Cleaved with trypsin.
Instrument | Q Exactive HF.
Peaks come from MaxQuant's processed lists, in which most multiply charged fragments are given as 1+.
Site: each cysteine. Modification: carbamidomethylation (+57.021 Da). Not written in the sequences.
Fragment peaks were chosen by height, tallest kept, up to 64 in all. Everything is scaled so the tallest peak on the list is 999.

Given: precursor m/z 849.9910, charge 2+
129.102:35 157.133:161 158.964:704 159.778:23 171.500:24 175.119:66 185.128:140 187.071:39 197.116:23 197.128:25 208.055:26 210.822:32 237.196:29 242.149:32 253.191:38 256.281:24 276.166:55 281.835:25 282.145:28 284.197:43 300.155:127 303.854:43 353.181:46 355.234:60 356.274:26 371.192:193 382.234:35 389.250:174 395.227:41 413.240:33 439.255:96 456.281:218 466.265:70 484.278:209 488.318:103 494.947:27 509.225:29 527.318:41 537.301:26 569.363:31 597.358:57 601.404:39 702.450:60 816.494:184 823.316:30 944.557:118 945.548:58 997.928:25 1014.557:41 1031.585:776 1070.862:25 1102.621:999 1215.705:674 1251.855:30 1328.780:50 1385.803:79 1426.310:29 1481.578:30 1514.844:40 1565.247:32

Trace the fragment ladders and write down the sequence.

Precursor m/z 849.9910, charge 2+, neutral mass 1697.967 Da.

From a start of water plus a proton (19.018), the y ions read from the C-terminal end:
y1 175.119: +156.101 = R
y2 276.166: +101.047 = T
y3 389.250: +113.084 = L/I
y4 488.318: +99.068 = V
y5 601.404: +113.086 = L/I
y6 702.450: +101.046 = T
y7 816.494: +114.044 = N
y8 944.557: +128.063 = Q
y9 1031.585: +87.028 = S
y10 1102.621: +71.036 = A
y11 1215.705: +113.084 = L/I
y12 1328.780: +113.075 = L/I
y13 1385.803: +57.023 = G
y14 1514.844: +129.041 = E
Spacing between the final y ion and MH+: 184.13 = a mass that would fit A + L/I

b ladder, starting at 1.007 for a proton, read from the N-terminus:
b2 185.128: +184.121 = a mass that would fit A + L/I
b? 371.192: +186.064 = a mass that would fit W, or A + D, or E + G
b? 484.278: +113.086 = L/I
b? 597.358: +113.080 = L/I

These singly charged ions give only part of the sequence: [184.121]EGLLASQNTLVLTR. Each L may be isoleucine.

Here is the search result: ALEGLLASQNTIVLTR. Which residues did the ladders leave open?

184.121 Da is AL, whose residues add up to 184.121.
Calculated mass 1697.968 Da; observed 1697.967 Da.

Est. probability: 0.99
Labelled peaks: a2 157.133 | y1 175.119 | b2 185.128 | internal-EG 187.071 | y2 276.166 | internal-LEG-H2O 282.145 | internal-GLL 284.197 | internal-LEG 300.155 | b4-H2O 353.181 | internal-GLLA 355.234 | b4 371.192 | y3 389.250 | internal-LEGL 413.240 | a5 456.281 | b5-H2O 466.265 | b5 484.278 | y4 488.318 | a6 569.363 | b6 597.358 | y5 601.404 | y6 702.450 | y7 816.494 | y8 944.557 | y9-NH3 1014.557 | y9 1031.585 | y10 1102.621 | y11 1215.705 | y12 1328.780 | y13 1385.803 | y14 1514.844